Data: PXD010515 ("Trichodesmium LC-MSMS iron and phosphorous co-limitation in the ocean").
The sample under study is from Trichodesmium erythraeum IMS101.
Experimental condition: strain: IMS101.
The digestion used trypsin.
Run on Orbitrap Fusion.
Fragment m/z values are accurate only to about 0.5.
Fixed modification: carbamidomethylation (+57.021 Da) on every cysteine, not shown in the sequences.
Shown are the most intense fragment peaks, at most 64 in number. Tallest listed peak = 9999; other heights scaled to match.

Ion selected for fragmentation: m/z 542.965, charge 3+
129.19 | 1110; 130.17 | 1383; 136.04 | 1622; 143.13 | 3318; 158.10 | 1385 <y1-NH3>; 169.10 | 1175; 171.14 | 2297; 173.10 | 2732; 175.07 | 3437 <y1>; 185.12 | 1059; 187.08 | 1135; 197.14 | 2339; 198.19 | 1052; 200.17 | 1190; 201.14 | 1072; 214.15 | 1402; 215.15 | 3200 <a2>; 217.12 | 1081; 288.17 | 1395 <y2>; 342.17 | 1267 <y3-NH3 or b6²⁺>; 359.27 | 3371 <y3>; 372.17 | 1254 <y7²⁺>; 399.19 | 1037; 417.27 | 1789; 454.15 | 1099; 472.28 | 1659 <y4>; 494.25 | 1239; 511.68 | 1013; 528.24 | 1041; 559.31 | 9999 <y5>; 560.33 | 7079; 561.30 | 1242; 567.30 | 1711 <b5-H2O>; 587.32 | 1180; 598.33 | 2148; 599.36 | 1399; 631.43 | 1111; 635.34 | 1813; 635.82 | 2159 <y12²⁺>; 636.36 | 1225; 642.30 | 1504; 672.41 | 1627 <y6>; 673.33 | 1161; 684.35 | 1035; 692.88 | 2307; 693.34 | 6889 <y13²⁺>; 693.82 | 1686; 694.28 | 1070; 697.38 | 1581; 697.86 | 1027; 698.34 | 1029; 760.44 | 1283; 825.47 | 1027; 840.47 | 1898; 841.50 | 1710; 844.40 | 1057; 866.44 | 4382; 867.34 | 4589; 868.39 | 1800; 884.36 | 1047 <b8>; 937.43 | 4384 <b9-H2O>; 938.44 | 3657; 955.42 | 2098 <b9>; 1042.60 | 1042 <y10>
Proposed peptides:
1. EIDARPSDAISIALR (prob. 99%)
PTMs: none
Intensity explained: 37%
Backbone bonds with an ion: 10 of 14
Source protein: BFN domain-containing protein (Tery_2568, Q111Q7)
Protein positions: 99-113
Protein's organism: Trichodesmium erythraeum